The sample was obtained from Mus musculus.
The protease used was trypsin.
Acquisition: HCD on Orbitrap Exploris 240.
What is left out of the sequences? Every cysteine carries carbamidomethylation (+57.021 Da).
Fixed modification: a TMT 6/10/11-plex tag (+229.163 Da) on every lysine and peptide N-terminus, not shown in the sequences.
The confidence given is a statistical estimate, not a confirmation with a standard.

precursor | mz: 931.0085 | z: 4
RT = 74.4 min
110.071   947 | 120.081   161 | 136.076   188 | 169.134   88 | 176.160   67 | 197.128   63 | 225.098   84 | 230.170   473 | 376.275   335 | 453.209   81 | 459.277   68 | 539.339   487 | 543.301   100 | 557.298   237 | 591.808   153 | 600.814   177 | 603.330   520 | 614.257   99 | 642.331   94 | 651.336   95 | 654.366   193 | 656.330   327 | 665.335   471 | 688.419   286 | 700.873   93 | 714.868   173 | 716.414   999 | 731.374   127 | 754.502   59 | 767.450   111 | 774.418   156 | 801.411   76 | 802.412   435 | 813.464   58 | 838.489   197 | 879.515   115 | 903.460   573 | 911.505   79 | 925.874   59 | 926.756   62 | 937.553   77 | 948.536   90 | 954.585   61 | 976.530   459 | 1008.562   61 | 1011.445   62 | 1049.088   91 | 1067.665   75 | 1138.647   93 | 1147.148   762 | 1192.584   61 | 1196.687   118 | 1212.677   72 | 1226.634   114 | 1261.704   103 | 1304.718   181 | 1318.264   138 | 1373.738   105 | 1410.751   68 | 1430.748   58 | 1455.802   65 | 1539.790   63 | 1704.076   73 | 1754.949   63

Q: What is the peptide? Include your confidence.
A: SAASGIPYHSEVPVSLKEAICEVALDYK
Probability: 0.99

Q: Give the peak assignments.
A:
ion	m/z
imm. H	110.07
imm. Y	136.08
VP-CO internal	169.13
VP internal	197.13
HS internal	225.10
cleaved tag	230.17
y1+	376.28
HSEV internal	453.21
b3+	459.28
y2+	539.34
b9++	557.30
b10-H2O++	591.81
b10++	600.81
b5+	603.33
PYHSE internal	614.26
y3+	654.37
b11-H2O++	656.33
b11++	665.34
a6+	688.42
b12++	714.87
b6+	716.41
PVSLK internal	754.50
y4+	767.45
b7+	813.46
y5+	838.49
parent-NH3++++	926.76
y6+	937.55
a8+	948.54
b8+	976.53
y14++	1049.09
y16++	1147.15
y17++	1196.69
y8+	1226.63
y19++	1304.72
y10+	1410.75
y11+	1539.79